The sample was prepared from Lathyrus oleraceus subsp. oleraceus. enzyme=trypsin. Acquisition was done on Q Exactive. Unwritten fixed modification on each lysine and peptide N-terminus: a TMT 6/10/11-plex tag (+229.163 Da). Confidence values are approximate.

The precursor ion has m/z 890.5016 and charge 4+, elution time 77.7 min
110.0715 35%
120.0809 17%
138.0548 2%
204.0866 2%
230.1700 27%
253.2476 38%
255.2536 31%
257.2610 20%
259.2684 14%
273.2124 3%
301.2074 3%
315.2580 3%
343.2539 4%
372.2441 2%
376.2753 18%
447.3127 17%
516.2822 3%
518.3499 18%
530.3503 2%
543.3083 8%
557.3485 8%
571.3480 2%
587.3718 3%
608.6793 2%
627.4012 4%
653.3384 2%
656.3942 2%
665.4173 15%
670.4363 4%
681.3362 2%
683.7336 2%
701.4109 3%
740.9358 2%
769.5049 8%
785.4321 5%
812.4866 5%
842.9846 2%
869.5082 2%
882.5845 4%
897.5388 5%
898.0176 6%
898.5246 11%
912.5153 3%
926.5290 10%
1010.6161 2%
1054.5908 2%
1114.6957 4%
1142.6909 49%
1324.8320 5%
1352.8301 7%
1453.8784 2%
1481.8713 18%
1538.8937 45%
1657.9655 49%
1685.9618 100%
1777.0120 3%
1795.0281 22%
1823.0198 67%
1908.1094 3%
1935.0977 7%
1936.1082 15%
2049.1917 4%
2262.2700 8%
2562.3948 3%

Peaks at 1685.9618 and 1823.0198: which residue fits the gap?
The distance between the peaks is 137.0580, which fits the residue mass of histidine (H), 137.0589.

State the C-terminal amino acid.
K = lysine.

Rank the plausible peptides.
AAGNIEKPLEGFHIIVDAGNGAGGFFAAK (confidence 0.99)

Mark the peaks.
  110.0715 imm H
  120.0809 imm F
  230.1700 whole tag
  273.2124 a1
  301.2074 b1
  372.2441 b2
  376.2753 y1
  447.3127 y2
  518.3499 y3
  543.3083 b4
  656.3942 b5
  665.4173 y4
  681.3362 int. PLEGFH
  683.7336 b15+++
  785.4321 b6
  812.4866 y5
  869.5082 y6
  926.5290 y7
  1054.5908 y9
  1114.6957 a7
  1142.6909 b7
  1324.8320 a9
  1352.8301 b9
  1453.8784 a10
  1481.8713 b10
  1538.8937 b11
  1657.9655 a12
  1685.9618 b12
  1795.0281 a13
  1823.0198 b13
  1908.1094 a14
  1936.1082 b14
  2049.1917 b15
  2562.3948 b21

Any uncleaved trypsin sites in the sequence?
Count: 0.

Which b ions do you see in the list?
b1, b2, b4, b5, b6, b7, b9, b10, b11, b12, b13, b14, b15 and b21.

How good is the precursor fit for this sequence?
From the calculated m/z, 890.4974, an error of +4.8 ppm follows.